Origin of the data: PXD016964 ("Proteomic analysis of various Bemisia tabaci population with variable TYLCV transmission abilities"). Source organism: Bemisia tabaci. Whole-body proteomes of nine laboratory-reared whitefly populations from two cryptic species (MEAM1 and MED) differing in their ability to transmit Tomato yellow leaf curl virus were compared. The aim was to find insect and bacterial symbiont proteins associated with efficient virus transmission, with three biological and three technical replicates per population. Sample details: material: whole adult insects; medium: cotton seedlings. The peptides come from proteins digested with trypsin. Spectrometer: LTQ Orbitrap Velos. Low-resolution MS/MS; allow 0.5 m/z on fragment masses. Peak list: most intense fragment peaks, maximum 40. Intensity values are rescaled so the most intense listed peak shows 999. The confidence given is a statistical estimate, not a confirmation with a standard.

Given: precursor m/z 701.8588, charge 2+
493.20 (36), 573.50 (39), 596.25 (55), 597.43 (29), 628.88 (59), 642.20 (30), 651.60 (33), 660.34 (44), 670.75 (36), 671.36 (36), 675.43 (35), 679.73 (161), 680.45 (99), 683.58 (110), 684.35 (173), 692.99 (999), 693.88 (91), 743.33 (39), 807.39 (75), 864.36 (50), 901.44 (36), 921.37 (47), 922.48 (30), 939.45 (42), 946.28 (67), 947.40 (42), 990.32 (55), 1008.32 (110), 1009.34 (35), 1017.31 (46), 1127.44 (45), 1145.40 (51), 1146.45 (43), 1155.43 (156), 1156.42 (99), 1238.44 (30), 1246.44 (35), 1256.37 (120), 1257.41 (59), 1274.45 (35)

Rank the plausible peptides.
RTPFGTFGGSFTK
Confidence: 99%

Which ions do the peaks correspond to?
596.25 (y(6)), 743.33 (y(7)), 901.44 (y(9)), 1145.40 (y(11)), 1246.44 (y(12)), 660.34 (b(6)), 807.39 (b(7)), 864.36 (b(8)), 921.37 (b(9)), 1008.32 (b(10)), 1155.43 (b(11)), 1256.37 (b(12)), 642.20 (b(6)-H2O), 990.32 (b(10)-H2O), 1238.44 (b(12)-H2O), 692.99 (prec-H2O++), 922.48 (b(9) isotope), 1009.34 (b(10) isotope), 1146.45 (y(11) isotope), 1156.42 (b(11) isotope), 1257.41 (b(12) isotope)

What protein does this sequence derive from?
3-ketoacyl-CoA thiolase, mitochondrial (BEMITA_LOCUS1918, A0A9P0A1J3), residues 15 to 27.

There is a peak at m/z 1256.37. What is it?
That peak, m/z 1256.37, is b(12): the first 12 residues (RTPFGTFGGSFT), charge 1+.